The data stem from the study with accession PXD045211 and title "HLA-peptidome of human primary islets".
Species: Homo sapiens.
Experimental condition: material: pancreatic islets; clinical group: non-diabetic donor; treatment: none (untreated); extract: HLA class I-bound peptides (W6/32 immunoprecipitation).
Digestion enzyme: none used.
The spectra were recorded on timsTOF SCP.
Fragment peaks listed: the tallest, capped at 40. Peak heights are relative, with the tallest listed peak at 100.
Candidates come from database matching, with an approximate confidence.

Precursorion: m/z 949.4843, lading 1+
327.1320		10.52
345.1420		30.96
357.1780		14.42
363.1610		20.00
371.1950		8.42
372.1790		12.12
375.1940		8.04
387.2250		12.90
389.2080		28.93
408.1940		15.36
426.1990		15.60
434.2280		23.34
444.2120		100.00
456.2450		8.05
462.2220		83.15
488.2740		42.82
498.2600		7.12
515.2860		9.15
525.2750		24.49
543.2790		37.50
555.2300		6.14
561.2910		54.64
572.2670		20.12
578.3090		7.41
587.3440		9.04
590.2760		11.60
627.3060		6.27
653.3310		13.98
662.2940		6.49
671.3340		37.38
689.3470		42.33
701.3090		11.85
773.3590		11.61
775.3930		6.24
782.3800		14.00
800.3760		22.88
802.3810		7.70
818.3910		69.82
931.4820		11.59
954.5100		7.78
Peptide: SSSTVVQEI, 99%
Modified residues: none; Formula: C39H68N10O17; Mass error: +0.7 ppm; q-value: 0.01; Protein's organism: Homo sapiens; Observed mass: 948.477 Da; Order not fixed by the main ion series: S1-T4
Matched peaks:
327.1320		10.52 = unassigned
345.1420		30.96 = b(4)-H2O+
357.1780		14.42 = int VQE
363.1610		20.00 = b(4)+
371.1950		8.42 = y(3)-H2O+
372.1790		12.12 = unassigned
375.1940		8.04 = int SSTV
387.2250		12.90 = int STVV
389.2080		28.93 = y(3)+
408.1940		15.36 = unassigned
426.1990		15.60 = unassigned
434.2280		23.34 = a(5)+
444.2120		100.00 = b(5)-H2O+
456.2450		8.05 = int VVQE
462.2220		83.15 = b(5)+
488.2740		42.82 = y(4)+
498.2600		7.12 = unassigned
515.2860		9.15 = unassigned
525.2750		24.49 = unassigned
543.2790		37.50 = b(6)-H2O+
555.2300		6.14 = unassigned
561.2910		54.64 = b(6)+
572.2670		20.12 = unassigned
578.3090		7.41 = unassigned
587.3440		9.04 = y(5)+
590.2760		11.60 = unassigned
627.3060		6.27 = unassigned
653.3310		13.98 = unassigned
662.2940		6.49 = unassigned
671.3340		37.38 = b(7)-H2O+
689.3470		42.33 = b(7)+
701.3090		11.85 = unassigned
773.3590		11.61 = unassigned
775.3930		6.24 = unassigned
782.3800		14.00 = unassigned
800.3760		22.88 = b(8)-H2O+
802.3810		7.70 = unassigned
818.3910		69.82 = b(8)+
931.4820		11.59 = precursor-H2O+
954.5100		7.78 = unassigned